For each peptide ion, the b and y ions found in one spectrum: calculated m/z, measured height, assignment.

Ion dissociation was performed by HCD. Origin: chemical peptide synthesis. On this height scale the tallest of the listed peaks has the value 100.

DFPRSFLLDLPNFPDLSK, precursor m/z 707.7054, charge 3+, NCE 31
- 147.113	6 y1
- 234.145	9 y2
- 263.103	6 b2
- 280.158	1 y5++
- 347.229	11 y3
- 360.155	3 b3
- 375.682	1 b6++
- 432.224	3 b7++
- 459.240	46 y8++
- 462.256	4 y4
- 488.766	3 b8++
- 515.782	3 y9++
- 546.280	3 b9++
- 559.309	55 y5
- 603.289	2 b5
- 651.348	1 b11++
- 706.377	26 y6
- 750.357	11 b6
- 820.420	21 y7
- 863.441	24 b7
- 917.473	85 y8
- 930.007	2 y16++
- 944.486	1 b16++
- 976.525	20 b8
- 1030.557	4 y9
- 1091.552	100 b9
- 1145.584	7 y10
- 1204.636	23 b10
- 1258.668	1 y11

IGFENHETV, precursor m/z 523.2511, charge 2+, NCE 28
- 110.071	1 immonium H
- 118.086	10 y1
- 171.113	28 b2
- 219.134	11 y2
- 318.181	4 b3
- 348.177	1 y3
- 349.666	1 b6++
- 364.664	1 y6++
- 414.188	6 b7++
- 438.198	15 y7++
- 447.224	2 b4
- 464.712	10 b8++
- 466.709	2 y8++
- 485.235	9 y4
- 561.267	1 b5
- 599.278	14 y5
- 698.326	4 b6
- 728.321	18 y6
- 827.368	9 b7
- 875.389	31 y7
- 928.416	7 b8
- 932.411	100 y8

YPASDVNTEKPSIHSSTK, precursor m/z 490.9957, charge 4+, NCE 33
- 147.113	56 y1
- 248.160	17 y2
- 261.123	35 b2
- 280.145	23 y5++
- 332.160	15 b3
- 335.193	14 y3
- 405.551	12 y11+++
- 422.225	52 y4
- 428.730	68 y8++
- 476.588	16 y13+++
- 492.777	34 y9++
- 534.219	30 b5
- 543.941	25 y15+++
- 559.283	31 y5
- 567.620	21 y16+++
- 599.971	55 y17+++
- 607.822	36 y11++
- 633.288	13 b6
- 664.844	68 y12++
- 672.367	10 y6
- 714.378	39 y13++
- 759.400	16 y7
- 771.892	34 y14++
- 815.408	55 y15++
- 850.926	27 y16++
- 856.452	100 y8
- 984.547	15 y9

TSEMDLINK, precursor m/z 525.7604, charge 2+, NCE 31
- 147.113	12 y1
- 189.087	68 b2
- 261.156	75 y2
- 318.130	16 b3
- 374.240	34 y3
- 487.324	30 y4
- 564.197	2 b5
- 602.351	51 y5
- 677.281	2 b6
- 733.391	81 y6
- 862.434	100 y7
- 949.466	47 y8

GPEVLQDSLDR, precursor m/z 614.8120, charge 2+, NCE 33
- 155.081	55 b2
- 175.119	32 y1
- 284.124	100 b3
- 290.146	4 y2
- 367.177	1 y6++
- 383.193	25 b4
- 403.230	4 y3
- 490.262	29 y4
- 496.277	7 b5
- 586.301	11 y10++
- 605.289	38 y5
- 624.335	3 b6
- 733.348	64 y6
- 739.362	2 b7
- 846.432	97 y7
- 945.500	37 y8
- 1074.543	18 y9

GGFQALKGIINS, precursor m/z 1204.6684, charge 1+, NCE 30
- 262.119	11 b3
- 390.177	24 b4
- 461.214	100 b5
- 574.298	65 b6
- 631.377	26 y6
- 702.393	20 b7
- 759.415	73 b8
- 815.499	5 y8
- 872.499	70 b9
- 985.583	31 b10

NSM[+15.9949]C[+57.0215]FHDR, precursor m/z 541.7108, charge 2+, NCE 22
- 175.119	29 y1
- 202.082	17 b2
- 290.146	34 y2
- 349.118	13 b3
- 427.205	33 y3
- 441.173	57 y6++
- 484.689	100 y7++
- 509.148	3 b4
- 574.273	22 y4
- 656.217	4 b5
- 734.304	44 y5
- 793.276	18 b6
- 881.339	29 y6
- 908.303	22 b7
- 968.371	3 y7

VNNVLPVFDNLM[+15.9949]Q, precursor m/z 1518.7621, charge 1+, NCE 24
- 214.119	1 b2
- 294.112	2 y2
- 328.162	1 b3
- 407.196	1 y3
- 427.230	2 b4
- 521.239	2 y4
- 540.314	6 b5
- 636.266	1 y5
- 637.367	1 b6
- 736.435	6 b7
- 783.334	17 y6
- 882.403	1 y7
- 883.504	9 b8
- 979.455	100 y8
- 998.531	5 b9
- 1092.539	21 y9
- 1112.573	5 b10
- 1191.608	3 y10
- 1225.658	14 b11
- 1305.651	5 y11
- 1372.693	10 b12
- 1419.694	1 y12

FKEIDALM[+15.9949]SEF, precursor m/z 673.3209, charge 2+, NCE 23
- 166.086	100 y1
- 276.171	41 b2
- 295.129	17 y2
- 382.161	41 y3
- 405.213	22 b3
- 409.226	4 b7++
- 482.744	28 b8++
- 518.297	59 b4
- 526.260	18 b9++
- 529.196	55 y4
- 590.781	45 b10++
- 599.787	3 y10++
- 633.324	45 b5
- 642.280	22 y5
- 704.361	43 b6
- 713.317	11 y6
- 817.445	91 b7
- 828.344	16 y7
- 941.428	5 y8
- 964.481	80 b8
- 1051.513	34 b9
- 1070.471	8 y9
- 1180.555	57 b10
- 1198.566	5 y10

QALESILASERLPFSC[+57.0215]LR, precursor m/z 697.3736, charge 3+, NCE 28
- 175.119	2 y1
- 200.103	17 b2
- 313.187	12 b3
- 390.197	5 y6++
- 442.230	3 b4
- 524.790	6 y8++
- 535.266	2 y4
- 589.311	5 y9++
- 632.827	27 y10++
- 668.346	61 y11++
- 682.334	2 y5
- 724.888	93 y12++
- 779.387	12 y6
- 781.430	37 y13++
- 824.946	100 y14++
- 889.467	69 y15++
- 892.471	1 y7
- 946.009	68 y16++
- 981.527	17 y17++

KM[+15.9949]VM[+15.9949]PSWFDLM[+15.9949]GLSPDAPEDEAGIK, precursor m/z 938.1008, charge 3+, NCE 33
- 147.113	12 y1
- 260.197	3 y2
- 276.138	4 b2
- 317.218	11 y3
- 375.206	6 b3
- 388.255	19 y4
- 429.714	6 y8++
- 517.298	17 y5
- 522.241	25 b4
- 571.272	33 y11++
- 577.754	14 b9++
- 614.788	6 y12++
- 632.325	18 y6
- 634.296	16 b10++
- 706.326	9 b6
- 707.814	7 b11++
- 736.325	12 b12++
- 761.368	12 y7
- 858.420	84 y8
- 892.406	14 b7
- 929.457	62 y9
- 1039.474	5 b8
- 1044.484	27 y10
- 1141.537	100 y11
- 1154.501	25 b9
- 1228.569	48 y12
- 1267.585	11 b10
- 1398.675	12 y14

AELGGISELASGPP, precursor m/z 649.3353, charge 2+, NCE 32
- 116.071	9 y1
- 201.087	22 b2
- 213.123	100 y2
- 270.145	14 y3
- 314.171	5 b3
- 357.177	5 y4
- 371.193	1 b4
- 428.214	10 y5
- 541.298	8 y6
- 628.330	4 b7
- 757.373	7 y8
- 870.457	3 y9
- 1085.547	1 b12

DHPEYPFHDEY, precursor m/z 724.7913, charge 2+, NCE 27
- 182.081	1 y1
- 253.093	100 b2
- 311.124	1 y2
- 350.146	1 b3
- 426.151	1 y3
- 443.690	1 b7++
- 479.188	4 b4
- 512.220	5 b8++
- 563.210	10 y4
- 569.733	12 b9++
- 598.748	13 y9++
- 634.254	21 b10++
- 642.252	8 b5
- 667.278	5 y10++
- 710.278	2 y5
- 739.305	1 b6
- 807.331	21 y6
- 886.373	16 b7
- 970.394	11 y7
- 1023.432	3 b8
- 1099.437	3 y8
- 1138.459	1 b9
- 1196.490	73 y9

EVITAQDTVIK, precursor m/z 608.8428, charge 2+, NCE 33
- 147.113	23 y1
- 229.118	60 b2
- 260.197	19 y2
- 342.202	6 b3
- 359.265	12 y3
- 460.313	17 y4
- 575.340	19 y5
- 703.398	40 y6
- 774.436	61 y7
- 875.483	100 y8
- 988.567	51 y9